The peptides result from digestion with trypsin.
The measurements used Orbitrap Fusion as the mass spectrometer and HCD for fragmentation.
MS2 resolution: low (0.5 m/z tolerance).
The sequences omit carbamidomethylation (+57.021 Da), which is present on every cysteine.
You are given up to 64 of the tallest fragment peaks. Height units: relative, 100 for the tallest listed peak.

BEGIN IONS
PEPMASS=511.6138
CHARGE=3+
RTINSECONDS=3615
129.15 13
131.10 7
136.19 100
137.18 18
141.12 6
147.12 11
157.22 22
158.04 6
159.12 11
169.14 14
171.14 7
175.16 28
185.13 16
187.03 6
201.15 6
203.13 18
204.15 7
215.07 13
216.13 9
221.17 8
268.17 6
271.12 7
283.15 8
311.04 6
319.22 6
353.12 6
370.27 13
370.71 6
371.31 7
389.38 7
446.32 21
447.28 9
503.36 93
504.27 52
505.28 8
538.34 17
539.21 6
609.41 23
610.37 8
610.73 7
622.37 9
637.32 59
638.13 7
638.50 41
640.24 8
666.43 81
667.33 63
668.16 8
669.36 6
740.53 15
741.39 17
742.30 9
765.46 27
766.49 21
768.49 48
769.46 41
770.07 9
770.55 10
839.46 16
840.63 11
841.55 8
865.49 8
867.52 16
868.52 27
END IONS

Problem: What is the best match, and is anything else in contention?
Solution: VNRPAVMVYGGTIR (confidence 0.99)

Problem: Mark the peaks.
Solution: imm(Y) (136.19), y(1)-H2O (157.22), y(1) (175.16), b(6)²⁺ (319.22), b(3) (370.27), y(3) (389.38), y(4) (446.32), y(5) (503.36), b(5) (538.34), b(5)+i (539.21), a(6) (609.41), b(6) (637.32), b(6)+i (638.13), y(6) (666.43), y(7) (765.46), b(7) (768.49), b(8) (867.52)

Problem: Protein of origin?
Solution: dihydroxy-acid dehydratase (AB1Y20_002316, A0AB34J8S5), residues 191 to 204.

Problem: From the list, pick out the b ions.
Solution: b3, b5, b6, b7 and b8.

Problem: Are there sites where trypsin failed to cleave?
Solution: None present.